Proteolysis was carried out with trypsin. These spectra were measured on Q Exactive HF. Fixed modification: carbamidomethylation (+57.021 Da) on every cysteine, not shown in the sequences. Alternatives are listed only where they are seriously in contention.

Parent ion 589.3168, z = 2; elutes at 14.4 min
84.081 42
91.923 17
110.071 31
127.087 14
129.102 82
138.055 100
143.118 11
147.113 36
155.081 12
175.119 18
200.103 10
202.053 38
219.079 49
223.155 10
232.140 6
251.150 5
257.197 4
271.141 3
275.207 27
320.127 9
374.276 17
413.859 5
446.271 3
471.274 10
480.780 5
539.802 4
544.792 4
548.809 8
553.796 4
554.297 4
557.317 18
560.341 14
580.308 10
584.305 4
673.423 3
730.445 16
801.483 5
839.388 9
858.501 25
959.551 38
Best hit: AM[Oxidation]TGAGLADVKK
ID confidence: very strong
Also possible: nothing close
Chemical formula: C49H88N14O17S; Calculated mass: 1176.6173 Da; Mass error: +1.5 ppm; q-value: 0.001
Peak labels:
84.081 42 imm K-NH3
91.923 17 unassigned
110.071 31 unassigned
127.087 14 unassigned
129.102 82 y1-H2O
138.055 100 unassigned
143.118 11 unassigned
147.113 36 y1
155.081 12 b2-CH4SO
175.119 18 unassigned
200.103 10 unassigned
202.053 38 unassigned
219.079 49 b2
223.155 10 unassigned
232.140 6 unassigned
251.150 5 unassigned
257.197 4 y2-H2O
271.141 3 unassigned
275.207 27 y2
320.127 9 b3
374.276 17 y3
413.859 5 unassigned
446.271 3 unassigned
471.274 10 y10-H2O(2+)
480.780 5 unassigned
539.802 4 unassigned
544.792 4 y11-H2O(2+)
548.809 8 unassigned
553.796 4 y11(2+)
554.297 4 b7-CH4SO
557.317 18 precursor-CH4SO(2+)
560.341 14 y5
580.308 10 precursor-H2O(2+)
584.305 4 unassigned
673.423 3 y6
730.445 16 y7
801.483 5 y8
839.388 9 unassigned
858.501 25 y9
959.551 38 y10